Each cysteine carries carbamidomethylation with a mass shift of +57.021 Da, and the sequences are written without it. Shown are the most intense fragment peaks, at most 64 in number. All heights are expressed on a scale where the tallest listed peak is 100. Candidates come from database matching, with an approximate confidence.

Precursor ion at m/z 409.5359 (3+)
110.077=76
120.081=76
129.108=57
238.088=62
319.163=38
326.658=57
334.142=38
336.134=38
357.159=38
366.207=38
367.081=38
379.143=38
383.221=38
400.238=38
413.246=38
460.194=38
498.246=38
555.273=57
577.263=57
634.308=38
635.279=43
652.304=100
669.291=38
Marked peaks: 326.658 -> y6++, 498.246 -> y4, 555.273 -> y5, 634.308 -> y6-H2O, 635.279 -> y6-NH3, 652.304 -> y6
Call: TNYPVPGGHER (highly likely, 90%)
Modified residues: none; Formula: C53H79N17O17; Error: +1.5 ppm; Intensity explained: 30%; Protein: Nuclear protein 2 (Nupr2, Q497P3); Location: 65-75; Organism: Mus musculus; Neutral mass: 1225.586 Da; Order not fixed by the main ion series: T1-V5, G8-R11

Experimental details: The sample derives from Mus musculus. Sample conditions: material: testis; genotype: pAcr-EGFP transgenic; extract: anti-GFP immunoprecipitation. Protease for the digest: trypsin. Acquisition instrument: TripleTOF 5600.